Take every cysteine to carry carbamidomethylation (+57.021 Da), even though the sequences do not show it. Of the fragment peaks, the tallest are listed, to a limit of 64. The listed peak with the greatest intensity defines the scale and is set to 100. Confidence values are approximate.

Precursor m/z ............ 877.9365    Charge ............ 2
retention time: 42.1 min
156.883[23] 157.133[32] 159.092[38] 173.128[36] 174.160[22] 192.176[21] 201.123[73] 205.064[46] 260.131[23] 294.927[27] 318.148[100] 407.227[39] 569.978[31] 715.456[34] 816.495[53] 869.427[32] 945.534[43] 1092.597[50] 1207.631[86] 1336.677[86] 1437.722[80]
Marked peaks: 173.128 int. SL-CO; 201.123 int. SL; 205.064 b2; 318.148 b3; 816.495 y7; 869.427 parent-NH3²⁺; 945.534 y8; 1092.597 y9; 1207.631 y10; 1336.677 y11; 1437.722 y12
Top hit: M[+15.9949]GLTEDFETSLQVLR
ID confidence: 0.99
Other candidates: -
Formula: C75H123N19O27S
Calculated monoisotopic mass: 1753.8557 Da
Precursor mass error: +1.6 ppm
Bonds covered: 7 of 14
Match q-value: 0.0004
Order not shown by the fragments: M1-G2, T9-R15

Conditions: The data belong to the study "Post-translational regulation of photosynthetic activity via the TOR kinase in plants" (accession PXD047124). This sample is of Nicotiana benthamiana origin. The sample: material: leaf; treatment: biotin labelling; time: 30 min; extract: streptavidin enrichment of biotinylated proteins. Digestion enzyme: trypsin. Spectra were recorded on Q Exactive using HCD fragmentation.